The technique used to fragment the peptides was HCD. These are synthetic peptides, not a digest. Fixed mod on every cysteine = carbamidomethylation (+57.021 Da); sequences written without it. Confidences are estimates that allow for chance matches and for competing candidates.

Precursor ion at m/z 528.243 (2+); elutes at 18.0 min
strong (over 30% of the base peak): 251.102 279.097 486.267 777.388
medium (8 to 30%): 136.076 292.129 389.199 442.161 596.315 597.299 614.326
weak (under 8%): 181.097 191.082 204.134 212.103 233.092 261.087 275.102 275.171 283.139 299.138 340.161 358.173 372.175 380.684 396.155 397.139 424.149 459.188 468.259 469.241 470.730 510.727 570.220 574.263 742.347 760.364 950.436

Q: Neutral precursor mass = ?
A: 1054.471 Da = 2 × (m/z − 1.00728).

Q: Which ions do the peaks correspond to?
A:
y(2) 204.134
y(3) 275.171
y(5) 486.267
y(6) 614.326
y(7) 777.388
y(7)(2+) 389.199
y(8)(2+) 470.730
b(2) 279.097
b(3) 442.161
b(4) 570.220
y(5)-NH3 469.241
y(6)-NH3 597.299
y(7)-NH3 760.364
y(7)-NH3(2+) 380.684
b(2)-H2O 261.087
b(3)-H2O 424.149
a(2) 251.102
internal PN 212.103
internal PNA 283.139
internal YQ 292.129
internal QPN 340.161
Y immonium 136.076

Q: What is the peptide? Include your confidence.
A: DYYQPNAGK (confident, 99%)